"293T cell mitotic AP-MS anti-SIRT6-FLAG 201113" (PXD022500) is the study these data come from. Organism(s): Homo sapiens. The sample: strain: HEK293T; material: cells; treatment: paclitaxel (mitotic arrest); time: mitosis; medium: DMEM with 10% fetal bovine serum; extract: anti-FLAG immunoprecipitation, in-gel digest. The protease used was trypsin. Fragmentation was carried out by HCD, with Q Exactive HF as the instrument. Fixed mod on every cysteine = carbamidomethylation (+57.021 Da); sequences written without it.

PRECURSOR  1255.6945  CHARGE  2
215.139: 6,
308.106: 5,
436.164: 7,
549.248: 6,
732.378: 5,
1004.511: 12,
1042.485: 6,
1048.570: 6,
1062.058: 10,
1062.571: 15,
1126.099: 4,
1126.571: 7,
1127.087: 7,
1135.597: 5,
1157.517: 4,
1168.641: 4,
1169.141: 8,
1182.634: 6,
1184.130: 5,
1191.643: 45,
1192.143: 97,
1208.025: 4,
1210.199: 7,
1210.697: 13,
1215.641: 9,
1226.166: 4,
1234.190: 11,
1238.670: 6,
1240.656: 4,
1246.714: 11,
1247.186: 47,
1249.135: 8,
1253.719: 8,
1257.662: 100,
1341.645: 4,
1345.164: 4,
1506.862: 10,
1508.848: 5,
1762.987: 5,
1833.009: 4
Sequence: FCQLLWRPRPPTLLSQEQIK
Est. probability: 0.90
Calculated monoisotopic mass: 2509.3628 Da
Share of listed intensity explained: 33%
Cleavages seen: 8 of 19
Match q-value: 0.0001
Protein match: Eukaryotic translation initiation factor 3 subunit B (EIF3B, P55884)
Residues: 699-718
Precursor neutral mass: 2509.374 Da
Residues the ladder does not order: F1-C2, L5-R7, P8-R9, P10-E17
Peak labels: 215.139 (int TL), 308.106 (b2+), 436.164 (b3+), 549.248 (b4+), 1004.511 (b7+), 1062.058 (b17++), 1126.099 (b18++), 1182.634 (b19++), 1253.719 (y11+), 1257.662 (b9+), 1506.862 (y13+)